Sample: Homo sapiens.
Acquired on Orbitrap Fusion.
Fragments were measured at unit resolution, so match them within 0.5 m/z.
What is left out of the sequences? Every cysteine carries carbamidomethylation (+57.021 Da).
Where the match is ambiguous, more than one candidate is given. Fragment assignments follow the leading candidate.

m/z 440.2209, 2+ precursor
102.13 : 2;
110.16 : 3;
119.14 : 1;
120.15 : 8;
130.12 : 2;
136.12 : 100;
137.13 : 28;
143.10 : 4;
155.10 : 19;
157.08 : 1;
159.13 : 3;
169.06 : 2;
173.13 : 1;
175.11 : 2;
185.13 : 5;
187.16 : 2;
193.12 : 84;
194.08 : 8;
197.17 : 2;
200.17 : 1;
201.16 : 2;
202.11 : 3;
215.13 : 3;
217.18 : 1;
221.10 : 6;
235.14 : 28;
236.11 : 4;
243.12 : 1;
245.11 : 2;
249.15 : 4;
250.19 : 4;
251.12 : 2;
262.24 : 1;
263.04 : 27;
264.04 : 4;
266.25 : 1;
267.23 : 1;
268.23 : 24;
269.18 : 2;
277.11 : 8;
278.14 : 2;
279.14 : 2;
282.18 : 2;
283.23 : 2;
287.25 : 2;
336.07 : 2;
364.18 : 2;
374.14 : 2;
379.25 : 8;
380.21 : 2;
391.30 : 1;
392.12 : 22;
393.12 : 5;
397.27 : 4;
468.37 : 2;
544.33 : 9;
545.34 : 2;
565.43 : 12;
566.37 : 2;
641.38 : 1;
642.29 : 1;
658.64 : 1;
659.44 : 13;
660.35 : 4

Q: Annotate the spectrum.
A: {"120.15": "immonium F", "136.12": "immonium Y", "155.10": "y1", "193.12": "a2", "221.10": "b2", "268.23": "y2", "379.25": "y3-H2O", "397.27": "y3", "544.33": "y4", "545.34": "y4 isotope", "659.44": "y5", "660.35": "y5 isotope"}

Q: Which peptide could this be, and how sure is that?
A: GYDFEIK[+8.0142]
ID confidence: very strong
Other possibilities: none

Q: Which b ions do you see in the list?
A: b2.

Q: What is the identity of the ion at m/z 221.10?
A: m/z 221.10 is labelled b2, which refers to the first 2 residues (GY), charge 1+.

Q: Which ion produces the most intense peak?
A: At m/z 136.12 the ion is immonium Y, which denotes the immonium ion of tyrosine.